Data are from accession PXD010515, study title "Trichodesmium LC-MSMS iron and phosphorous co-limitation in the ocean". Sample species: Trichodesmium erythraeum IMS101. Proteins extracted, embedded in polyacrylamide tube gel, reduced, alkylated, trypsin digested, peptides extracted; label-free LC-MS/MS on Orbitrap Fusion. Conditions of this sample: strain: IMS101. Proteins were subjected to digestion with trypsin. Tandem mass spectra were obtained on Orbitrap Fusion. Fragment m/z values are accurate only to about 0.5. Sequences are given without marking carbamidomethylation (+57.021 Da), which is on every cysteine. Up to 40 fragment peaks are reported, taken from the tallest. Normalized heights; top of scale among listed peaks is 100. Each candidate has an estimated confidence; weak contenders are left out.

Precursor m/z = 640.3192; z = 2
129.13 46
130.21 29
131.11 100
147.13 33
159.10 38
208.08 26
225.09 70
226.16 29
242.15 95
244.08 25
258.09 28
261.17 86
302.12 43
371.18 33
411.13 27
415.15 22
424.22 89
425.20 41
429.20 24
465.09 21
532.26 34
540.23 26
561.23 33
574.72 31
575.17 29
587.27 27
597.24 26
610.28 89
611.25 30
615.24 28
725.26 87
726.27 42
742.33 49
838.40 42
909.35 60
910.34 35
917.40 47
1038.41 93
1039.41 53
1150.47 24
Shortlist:
1) LQEALDWYNK | firm, 99%
Formula: C59H86N14O18
Theoretical neutral mass: 1278.6245 Da
Error: -0.5 ppm
Explained intensity: 58%
Bonds covered: 8 of 9
Protein: Glycosyl transferase, family 2 (Tery_2707, Q111C8)
Taxon: Trichodesmium erythraeum
Neutral mass: 1278.624 Da
Marked peaks: 147.13 -> y1, 261.17 -> y2, 424.22 -> y3, 610.28 -> y4, 725.26 -> y5, 838.40 -> y6, 909.35 -> y7, 1038.41 -> y8, 242.15 -> b2, 371.18 -> b3, 129.13 -> y1-H2O, 244.08 -> y2-NH3, 225.09 -> b2-NH3, 159.10 -> imm(W), 611.25 -> y4 iso1, 726.27 -> y5 iso1, 910.34 -> y7 iso1, 1039.41 -> y8 iso1